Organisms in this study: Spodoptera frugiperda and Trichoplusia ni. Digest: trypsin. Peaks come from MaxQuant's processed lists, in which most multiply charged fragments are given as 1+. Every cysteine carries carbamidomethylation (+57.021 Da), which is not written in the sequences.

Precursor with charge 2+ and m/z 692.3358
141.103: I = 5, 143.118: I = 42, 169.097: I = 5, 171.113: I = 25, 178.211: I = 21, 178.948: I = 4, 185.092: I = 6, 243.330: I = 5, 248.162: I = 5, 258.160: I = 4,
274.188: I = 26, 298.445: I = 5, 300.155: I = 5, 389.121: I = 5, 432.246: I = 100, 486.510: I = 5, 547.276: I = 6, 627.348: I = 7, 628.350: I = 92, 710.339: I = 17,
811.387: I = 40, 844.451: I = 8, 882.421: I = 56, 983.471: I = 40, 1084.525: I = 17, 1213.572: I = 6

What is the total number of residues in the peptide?
Residues: 13.

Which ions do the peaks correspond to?
y2 248.162, y4 432.246, y5 547.276, y6 710.339, y7 811.387, y8 882.421, y9 983.471, y10 1084.525, y11 1213.572, b2 171.113, b3 300.155, a2 143.118, int. PS 185.092

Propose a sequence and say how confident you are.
{"GLETTATYDPSTK": 0.99}

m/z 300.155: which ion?
That peak, m/z 300.155, is b3: the first 3 residues (GLE), charge 1+.

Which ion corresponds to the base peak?
The peak at m/z 432.246 is y4: the last 4 residues (PSTK), charge 1+.

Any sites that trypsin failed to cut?
Zero missed sites.